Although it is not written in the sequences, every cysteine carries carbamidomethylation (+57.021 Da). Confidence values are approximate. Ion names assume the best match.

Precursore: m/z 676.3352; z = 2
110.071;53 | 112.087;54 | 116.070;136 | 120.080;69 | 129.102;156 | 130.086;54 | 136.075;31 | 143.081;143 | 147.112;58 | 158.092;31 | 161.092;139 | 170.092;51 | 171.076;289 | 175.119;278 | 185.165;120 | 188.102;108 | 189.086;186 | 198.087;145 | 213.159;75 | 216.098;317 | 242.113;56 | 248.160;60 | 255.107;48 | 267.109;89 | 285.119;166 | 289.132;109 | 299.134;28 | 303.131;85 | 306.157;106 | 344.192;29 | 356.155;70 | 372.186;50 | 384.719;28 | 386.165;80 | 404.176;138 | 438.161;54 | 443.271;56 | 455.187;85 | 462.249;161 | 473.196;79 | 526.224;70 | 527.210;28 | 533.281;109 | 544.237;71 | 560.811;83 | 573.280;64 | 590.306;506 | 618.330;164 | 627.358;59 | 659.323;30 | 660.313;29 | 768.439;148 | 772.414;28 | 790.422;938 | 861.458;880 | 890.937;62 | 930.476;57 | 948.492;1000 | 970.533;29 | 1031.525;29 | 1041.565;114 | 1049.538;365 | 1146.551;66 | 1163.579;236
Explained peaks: 175.119 y1 +R | 306.157 y2 +M | 462.249 y4 +GV | 533.281 y5 +A | 590.306 y6 +G | 790.422 y8 +LS | 861.458 y9 +A | 948.492 y10 +S | 1049.538 y11 +T | 1163.579 y12 +N | 189.086 b2 +ST | 303.131 b3 +N | 404.176 b4 +T | 158.092 y1-17 | 289.132 y2-17 | 573.280 y6-17 | 659.323 y7-18 | 660.313 y7-17 | 772.414 y8-18 | 930.476 y10-18 | 1031.525 y11-18 | 1146.551 y12-17 | 171.076 b2-18 | 285.119 b3-18 | 386.165 b4-18 | 473.196 b5-18 | 544.237 b6-18 | 161.092 a2 | 188.102 int(TN-28) | 198.087 int(TN-18) | 216.098 int(TN) | 112.087 immonium R-17
Call: STNTSALSGAGVMR [99%]
Modifications: none; Monoisotopic mass: 1350.6562 Da; Cleavages seen: 10 of 13

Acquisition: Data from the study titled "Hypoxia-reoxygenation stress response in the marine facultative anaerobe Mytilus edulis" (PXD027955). Organism: Mytilus edulis. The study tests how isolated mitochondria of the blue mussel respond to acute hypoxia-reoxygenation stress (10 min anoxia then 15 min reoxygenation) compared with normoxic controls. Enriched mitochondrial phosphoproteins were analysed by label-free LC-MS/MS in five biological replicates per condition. Experimental condition: material: digestive gland mitochondria; extract: phosphoprotein enrichment; treatment: normoxic control. The protease used was trypsin. Acquisition was done on Q Exactive.